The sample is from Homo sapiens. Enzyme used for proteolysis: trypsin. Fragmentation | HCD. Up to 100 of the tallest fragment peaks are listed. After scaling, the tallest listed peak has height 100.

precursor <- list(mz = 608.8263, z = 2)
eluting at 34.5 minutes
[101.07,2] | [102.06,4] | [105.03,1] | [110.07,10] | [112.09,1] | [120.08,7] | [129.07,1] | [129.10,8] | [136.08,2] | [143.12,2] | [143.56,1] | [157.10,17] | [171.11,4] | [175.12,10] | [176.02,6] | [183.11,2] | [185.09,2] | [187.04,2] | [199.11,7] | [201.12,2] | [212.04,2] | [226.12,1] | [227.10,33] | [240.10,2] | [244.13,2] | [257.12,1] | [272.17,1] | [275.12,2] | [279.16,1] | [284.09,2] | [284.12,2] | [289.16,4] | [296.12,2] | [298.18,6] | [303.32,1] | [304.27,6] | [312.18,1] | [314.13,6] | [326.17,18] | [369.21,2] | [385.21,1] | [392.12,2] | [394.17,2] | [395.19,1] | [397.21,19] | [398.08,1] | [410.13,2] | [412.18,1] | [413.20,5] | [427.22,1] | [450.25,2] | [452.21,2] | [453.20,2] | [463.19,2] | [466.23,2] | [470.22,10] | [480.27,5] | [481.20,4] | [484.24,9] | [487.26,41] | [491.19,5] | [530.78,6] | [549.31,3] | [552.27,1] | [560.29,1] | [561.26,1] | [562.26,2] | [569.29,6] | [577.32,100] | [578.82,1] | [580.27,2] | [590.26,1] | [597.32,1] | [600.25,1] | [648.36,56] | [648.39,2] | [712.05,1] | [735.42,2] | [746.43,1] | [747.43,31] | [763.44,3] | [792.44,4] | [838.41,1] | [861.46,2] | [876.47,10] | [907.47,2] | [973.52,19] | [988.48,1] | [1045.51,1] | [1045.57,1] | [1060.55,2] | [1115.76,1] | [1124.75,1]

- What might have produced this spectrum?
  [Carbamyl]-LSPEVAPPAHR
Match confidence: 0.99

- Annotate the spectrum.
  y1 +R (175.12); y2 +H (312.18); y4 +PA (480.27); y5 +P (577.32); y5^2 (289.16); y6 +A (648.36); y7 +V (747.43); y8 +E (876.47); y9 +P (973.52); y9^2 (487.26); y10 +S (1060.55); y10^2 (530.78); b1 +[Carbamyl]-L (157.10); b2 +S (244.13); b4 +PE (470.22); b5 +V (569.29); y5-17 (560.29); b2-18 (226.12); b4-18 (452.21); a1 (129.10); internal-VA-28 (143.12); internal-VA (171.11); internal-SP (185.09); internal-PE-28 (199.11); internal-PE (227.10); internal-SPE-18 (296.12); internal-SPE (314.13); internal-PEV (326.17); internal-PEVA (397.21); internal-SPEV (413.20); immonium E (102.06); immonium H (110.07); immonium R-17 (112.09)

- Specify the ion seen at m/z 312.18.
  The peak at m/z 312.18 is y2: the last 2 residues (HR), charge 1+.